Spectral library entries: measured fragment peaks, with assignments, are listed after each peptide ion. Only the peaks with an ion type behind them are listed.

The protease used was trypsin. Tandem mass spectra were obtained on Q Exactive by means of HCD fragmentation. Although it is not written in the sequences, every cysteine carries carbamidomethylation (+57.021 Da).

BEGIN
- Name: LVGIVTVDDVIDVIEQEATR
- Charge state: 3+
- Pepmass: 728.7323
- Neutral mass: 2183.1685
M/Z	norm. int.	Ion
175.119	113	y1
185.165	282	a2
187.108	84	internal VD-CO
201.123	43	internal VT
213.160	179	b2
215.103	67	internal VD
229.118	110	internal ID
243.134	60	internal IE
270.181	219	b3
276.167	158	y2
328.187	78	internal DVI
330.130	70	internal VDD
347.201	181	y3
355.270	156	a4
369.250	60	internal VGIV
383.265	145	b4
423.719	52	y7²⁺
431.178	56	internal TVDD
443.213	37	internal DDVI
454.339	50	a5
476.247	231	y4
482.335	124	b5
565.370	67	b6-H2O
583.382	67	b6
586.295	37	y5-H2O
587.280	62	y5-NH3
604.305	488	y5
664.439	85	b7-H2O
682.452	69	b7
715.335	94	y6-H2O
716.326	67	y6-NH3
733.348	999	y6
797.477	39	b8
829.409	45	y7-NH3
846.431	768	y7
894.493	74	b9-H2O
912.503	258	b9
945.499	216	y8
993.561	105	b10-H2O
1011.573	181	b10
1060.527	543	y9
1124.657	37	b11
1173.611	171	y10
1239.684	235	b12
1502.737	58	y13
END
Confidence: 0.99

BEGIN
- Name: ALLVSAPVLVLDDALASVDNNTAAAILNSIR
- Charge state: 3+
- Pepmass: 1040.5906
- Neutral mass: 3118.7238
M/Z	norm. int.	Ion
288.202	120	y2
298.212	994	b3
310.213	158	internal PVL
343.198	136	internal ALAS
369.287	132	a4
375.235	302	y3
397.282	309	b4
409.281	172	internal PVLV
415.183	117	internal LDDA
484.313	120	b5
489.280	533	y4
527.354	100	a6
537.341	320	b6-H2O
555.352	458	b6
602.363	968	y5
637.394	106	internal PVLVLD
715.451	434	y6
786.484	580	y7
857.520	578	y8
864.555	105	b9
928.561	569	y9
1029.608	379	y10
1143.649	240	y11
1257.688	260	y12
1274.685	136	y25-NH3²⁺
1372.719	999	y13
1454.766	63	y14-NH3
1471.772	233	y14
1541.792	174	y15-NH3
1558.823	643	y15
1612.834	186	y16-NH3
1629.858	406	y16
1742.939	164	y17
2157.109	100	y21
END
Confidence: 0.90